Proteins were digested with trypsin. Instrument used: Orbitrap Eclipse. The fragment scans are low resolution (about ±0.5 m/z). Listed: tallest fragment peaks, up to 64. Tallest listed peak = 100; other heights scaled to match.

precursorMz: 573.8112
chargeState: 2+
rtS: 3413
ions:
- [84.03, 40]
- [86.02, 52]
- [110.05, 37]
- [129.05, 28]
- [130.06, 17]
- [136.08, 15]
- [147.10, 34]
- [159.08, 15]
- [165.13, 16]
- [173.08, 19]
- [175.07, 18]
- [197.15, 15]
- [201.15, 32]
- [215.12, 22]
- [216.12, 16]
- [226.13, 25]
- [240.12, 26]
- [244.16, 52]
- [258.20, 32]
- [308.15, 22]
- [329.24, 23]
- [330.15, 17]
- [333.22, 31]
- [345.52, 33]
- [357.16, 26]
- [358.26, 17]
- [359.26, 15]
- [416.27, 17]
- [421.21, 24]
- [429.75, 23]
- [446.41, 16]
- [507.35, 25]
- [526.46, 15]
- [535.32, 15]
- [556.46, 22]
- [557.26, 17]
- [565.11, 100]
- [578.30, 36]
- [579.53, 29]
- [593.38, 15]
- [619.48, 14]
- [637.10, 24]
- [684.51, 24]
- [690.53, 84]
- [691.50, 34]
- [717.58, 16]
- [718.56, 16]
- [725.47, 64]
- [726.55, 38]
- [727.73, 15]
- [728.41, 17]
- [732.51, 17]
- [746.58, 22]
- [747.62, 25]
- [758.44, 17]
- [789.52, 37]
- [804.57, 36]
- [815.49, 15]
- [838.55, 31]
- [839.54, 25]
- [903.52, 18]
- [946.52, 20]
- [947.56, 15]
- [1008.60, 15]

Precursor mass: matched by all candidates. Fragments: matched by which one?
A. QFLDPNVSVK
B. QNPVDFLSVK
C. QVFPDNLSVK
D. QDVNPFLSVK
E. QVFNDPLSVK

Choice D (QDVNPFLSVK). Totals of matched b and y ions: 3 for A, 4 for B, 3 for C, 9 for D and 4 for E.

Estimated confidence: 0.99
Annotation: 147.10: y1; 333.22: y3; 446.41: y4; 593.38: y5; 690.53: y6; 804.57: y7; 903.52: y8; 244.16: b2; 226.13: b2-H2O; 565.11: precursor-H2O^2+; 86.02: immonium L/I; 691.50: y6 13C